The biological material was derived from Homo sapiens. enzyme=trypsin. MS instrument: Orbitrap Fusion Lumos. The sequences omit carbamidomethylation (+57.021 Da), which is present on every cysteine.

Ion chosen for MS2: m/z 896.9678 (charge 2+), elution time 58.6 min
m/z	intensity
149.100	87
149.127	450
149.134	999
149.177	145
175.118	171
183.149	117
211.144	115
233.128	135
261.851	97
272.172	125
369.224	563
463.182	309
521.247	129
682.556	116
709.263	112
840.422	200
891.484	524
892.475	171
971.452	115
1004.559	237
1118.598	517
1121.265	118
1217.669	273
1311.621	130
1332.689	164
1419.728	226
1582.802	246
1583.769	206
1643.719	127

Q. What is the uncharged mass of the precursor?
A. Applying (m/z − 1.00728) × 2 yields 1791.921 Da.

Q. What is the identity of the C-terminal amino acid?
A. Arginine, i.e. R.

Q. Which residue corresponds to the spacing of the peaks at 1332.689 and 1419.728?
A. Gap 87.039: serine (S), residue mass 87.032.

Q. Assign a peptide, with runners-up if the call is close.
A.
#1 IPYSDVNIGTGVAHPPR [almost certain]

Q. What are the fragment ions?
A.
| m/z | ion |
|---|---|
| 175.118 | y1 |
| 272.172 | y2 |
| 369.224 | y3 |
| 891.484 | y9 |
| 1004.559 | y10 |
| 1118.598 | y11 |
| 1217.669 | y12 |
| 1332.689 | y13 |
| 1419.728 | y14 |
| 1582.802 | y15 |
| 840.422 | y16 2+ |
| 211.144 | b2 |
| 183.149 | a2 |
| 463.182 | PYSD internal |